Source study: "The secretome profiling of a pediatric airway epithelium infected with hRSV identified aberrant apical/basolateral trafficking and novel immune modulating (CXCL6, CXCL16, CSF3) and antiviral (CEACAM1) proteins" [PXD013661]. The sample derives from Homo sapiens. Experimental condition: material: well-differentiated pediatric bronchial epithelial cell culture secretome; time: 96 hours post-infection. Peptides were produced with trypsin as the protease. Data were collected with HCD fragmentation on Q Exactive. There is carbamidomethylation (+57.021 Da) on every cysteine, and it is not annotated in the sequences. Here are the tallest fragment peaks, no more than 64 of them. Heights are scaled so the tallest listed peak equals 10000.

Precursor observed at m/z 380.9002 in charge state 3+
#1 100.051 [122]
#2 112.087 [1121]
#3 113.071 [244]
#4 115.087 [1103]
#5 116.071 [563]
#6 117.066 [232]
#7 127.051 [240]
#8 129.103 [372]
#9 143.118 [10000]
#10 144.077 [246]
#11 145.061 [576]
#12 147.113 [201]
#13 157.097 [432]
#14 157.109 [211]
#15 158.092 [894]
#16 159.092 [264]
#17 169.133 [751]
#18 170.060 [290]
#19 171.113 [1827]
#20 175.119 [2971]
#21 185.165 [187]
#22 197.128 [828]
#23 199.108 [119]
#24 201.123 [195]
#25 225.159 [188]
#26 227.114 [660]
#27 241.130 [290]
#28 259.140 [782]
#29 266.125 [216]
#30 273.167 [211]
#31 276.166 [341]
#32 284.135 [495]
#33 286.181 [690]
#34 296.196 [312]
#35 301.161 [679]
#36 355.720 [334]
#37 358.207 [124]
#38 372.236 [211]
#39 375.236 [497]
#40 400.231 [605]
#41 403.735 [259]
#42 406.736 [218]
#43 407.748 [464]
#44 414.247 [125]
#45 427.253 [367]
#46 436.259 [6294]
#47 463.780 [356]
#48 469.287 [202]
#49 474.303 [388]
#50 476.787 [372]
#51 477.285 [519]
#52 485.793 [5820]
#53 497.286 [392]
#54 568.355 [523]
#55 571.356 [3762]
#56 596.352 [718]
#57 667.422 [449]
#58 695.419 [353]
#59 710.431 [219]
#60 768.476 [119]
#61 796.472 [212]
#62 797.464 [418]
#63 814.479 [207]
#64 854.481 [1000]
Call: GLVGSRPVVTR
P(correct): 99%
Molecular formula: C49H89N17O14
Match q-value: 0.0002
Protein: Mucin-5B (MUC5B, Q9HC84)
Position in protein: 121-131
Observed mass: 1139.679 Da
Peak identities:
y1	175.119
y2	276.166
y3	375.236
y4	474.303
y5	571.356
y5²⁺	286.181
y7²⁺	407.748
y8²⁺	436.259
y9²⁺	485.793
b2	171.113
y1-H2O	157.109
y1-NH3	158.092
y2-NH3	259.140
y3-NH3	358.207
y6-NH3	710.431
y6-NH3²⁺	355.720
y7-H2O	796.472
y7-NH3	797.464
y8-NH3	854.481
y8-H2O²⁺	427.253
y9-H2O²⁺	476.787
a2	143.118
int GS-CO	117.066
int GS-H2O	127.051
int VG-CO	129.103
int GS	145.061
int VG	157.097
int PV-CO	169.133
int PV	197.128
int VT	201.123
int PVV	296.196
int GSR	301.161
int VGSR	400.231
imm(R-NH3)	112.087